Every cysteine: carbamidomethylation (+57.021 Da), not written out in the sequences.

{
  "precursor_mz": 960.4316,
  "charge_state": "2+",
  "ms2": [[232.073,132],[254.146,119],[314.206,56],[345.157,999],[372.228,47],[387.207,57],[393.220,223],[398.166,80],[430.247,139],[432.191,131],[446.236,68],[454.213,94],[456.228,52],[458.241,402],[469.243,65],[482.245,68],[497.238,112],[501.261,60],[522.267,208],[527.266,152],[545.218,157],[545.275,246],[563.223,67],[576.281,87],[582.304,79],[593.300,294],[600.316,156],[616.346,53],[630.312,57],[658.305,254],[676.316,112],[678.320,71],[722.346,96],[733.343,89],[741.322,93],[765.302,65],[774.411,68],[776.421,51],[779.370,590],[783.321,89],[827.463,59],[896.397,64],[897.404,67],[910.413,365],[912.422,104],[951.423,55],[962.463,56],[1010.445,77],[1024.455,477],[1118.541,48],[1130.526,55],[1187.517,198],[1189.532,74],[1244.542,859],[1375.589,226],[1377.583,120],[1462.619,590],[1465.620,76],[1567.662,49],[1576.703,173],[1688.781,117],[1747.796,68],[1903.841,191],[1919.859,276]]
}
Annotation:
- 345.157: b3
- 1244.542: y11
- 779.370: y7
- 1462.619: y13
- 1024.455: y9
- 458.241: b4
- 910.413: y8
- 593.300: y5
- 1919.859: precursor
- 658.305: b6-H2O
- 545.275: b5
- 1375.589: y12
- 393.220: y3
- 522.267: y4
- 1187.517: y10
- 527.266: b5-H2O
- 430.247: a4
- 232.073: b2
- 1688.781: y15
- 676.316: b6
- 722.346: y6
- 733.343: b7
- 576.281: y5-NH3
- 1010.445: b9
- 897.404: b8 iso1
- 896.397: b8
- 387.207: int. CLI
- 314.206: int. LIS
- 951.423: precursor-H2O(2+)
Proposed sequence: ACLISMGYNMGEAEFAR
Confidence in the match: 0.90
Alternatives: none
Modifications: only the fixed ones
Calculated mass: 1918.8376 Da
Precursor error: +5.8 ppm
Intensity explained: 72%
Bonds covered: 13 of 16
Observed mass: 1918.849 Da
Residues the ladder does not order: A1-C2, F15-R17

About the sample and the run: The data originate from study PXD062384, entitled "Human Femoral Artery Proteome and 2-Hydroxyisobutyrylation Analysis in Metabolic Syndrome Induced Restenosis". Sample organism: Homo sapiens. The protease here was trypsin. Instrument for these spectra: timsTOF Pro. Charge deconvolution was applied to those fragments whose charge was readable.